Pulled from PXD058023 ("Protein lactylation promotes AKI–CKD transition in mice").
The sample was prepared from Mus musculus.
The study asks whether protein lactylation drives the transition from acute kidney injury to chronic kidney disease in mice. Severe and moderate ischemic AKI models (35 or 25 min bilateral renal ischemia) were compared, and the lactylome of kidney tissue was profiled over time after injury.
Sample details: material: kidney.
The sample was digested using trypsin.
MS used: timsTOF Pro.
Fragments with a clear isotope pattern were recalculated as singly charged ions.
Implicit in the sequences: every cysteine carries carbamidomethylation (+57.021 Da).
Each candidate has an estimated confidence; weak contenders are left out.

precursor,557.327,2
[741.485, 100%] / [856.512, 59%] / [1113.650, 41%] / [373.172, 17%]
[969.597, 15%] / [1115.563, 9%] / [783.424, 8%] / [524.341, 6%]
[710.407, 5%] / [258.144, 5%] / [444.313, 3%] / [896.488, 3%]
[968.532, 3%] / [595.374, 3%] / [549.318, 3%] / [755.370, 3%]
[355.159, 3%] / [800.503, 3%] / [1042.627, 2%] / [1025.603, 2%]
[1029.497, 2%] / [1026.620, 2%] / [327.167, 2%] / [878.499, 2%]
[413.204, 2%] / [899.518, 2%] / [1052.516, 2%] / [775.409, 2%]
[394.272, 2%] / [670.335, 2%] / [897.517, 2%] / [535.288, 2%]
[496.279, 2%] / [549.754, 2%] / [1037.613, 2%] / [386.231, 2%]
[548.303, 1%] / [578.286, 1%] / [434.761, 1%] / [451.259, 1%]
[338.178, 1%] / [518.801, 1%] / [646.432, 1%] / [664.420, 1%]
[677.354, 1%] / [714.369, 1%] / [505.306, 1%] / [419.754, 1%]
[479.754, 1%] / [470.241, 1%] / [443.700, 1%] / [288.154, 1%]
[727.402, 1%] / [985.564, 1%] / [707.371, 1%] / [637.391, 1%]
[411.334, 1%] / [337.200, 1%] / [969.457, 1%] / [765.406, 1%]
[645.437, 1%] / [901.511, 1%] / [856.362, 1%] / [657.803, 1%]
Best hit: SGLDPK(+72.02)LLAK (prob. 0.90)
Modified residues: lactylation on K6; Intensity explained: 76%; Protein: 3-hydroxyisobutyrate dehydrogenase, mitochondrial (Hibadh, Q99L13); Protein positions: 232-241
Fragment annotation: b3 = 258.144, b4-H2O = 355.159, b4 = 373.172, int. DPK(+72.02) = 413.204, y7-H2O 2+ = 419.754, y4 = 444.313, y9-NH3 2+ = 505.306, int. PK(+72.02)LL = 524.341, b6 = 670.335, y6 = 741.485, b7-H2O = 765.406, b7 = 783.424, y7 = 856.512, b8-H2O = 878.499, y8 = 969.597, y9 = 1026.620, precursor = 1113.650